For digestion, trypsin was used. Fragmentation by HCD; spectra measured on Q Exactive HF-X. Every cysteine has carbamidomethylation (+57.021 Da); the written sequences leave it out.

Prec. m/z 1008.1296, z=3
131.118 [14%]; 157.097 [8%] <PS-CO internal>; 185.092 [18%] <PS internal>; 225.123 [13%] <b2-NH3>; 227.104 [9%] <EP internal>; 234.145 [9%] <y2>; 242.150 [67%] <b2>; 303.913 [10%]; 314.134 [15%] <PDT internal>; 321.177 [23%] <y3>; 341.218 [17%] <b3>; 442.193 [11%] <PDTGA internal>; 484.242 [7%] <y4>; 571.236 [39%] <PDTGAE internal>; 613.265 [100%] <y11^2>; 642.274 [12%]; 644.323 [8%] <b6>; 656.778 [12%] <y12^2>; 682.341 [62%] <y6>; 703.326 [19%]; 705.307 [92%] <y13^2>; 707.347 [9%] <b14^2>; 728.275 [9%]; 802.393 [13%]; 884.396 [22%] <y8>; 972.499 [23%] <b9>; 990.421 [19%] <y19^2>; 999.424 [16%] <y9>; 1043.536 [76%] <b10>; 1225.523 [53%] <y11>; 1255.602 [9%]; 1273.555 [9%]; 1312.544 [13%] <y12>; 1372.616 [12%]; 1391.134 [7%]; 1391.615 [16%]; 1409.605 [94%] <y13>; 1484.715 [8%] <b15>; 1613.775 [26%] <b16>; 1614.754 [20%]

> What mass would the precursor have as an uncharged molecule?
3021.367 Da, i.e. (m/z − 1.00728) × 3.

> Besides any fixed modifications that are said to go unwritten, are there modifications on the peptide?
No modification to report.

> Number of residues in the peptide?
Residue count: 29.

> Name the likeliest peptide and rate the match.
IQVSSEKEAAPDTGAEPSPEDSDPTYSSK
Probability correct: 0.99
Also possible: -

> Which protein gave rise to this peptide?
Cell cycle and apoptosis regulator protein 2 (Ccar2, Q8VDP4), residues 281 to 309.

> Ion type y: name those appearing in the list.
y2, y3, y4, y6, y8, y9, y11, y12, y13 and y19.

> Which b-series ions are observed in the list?
b2, b3, b6, b9, b10, b14, b15 and b16.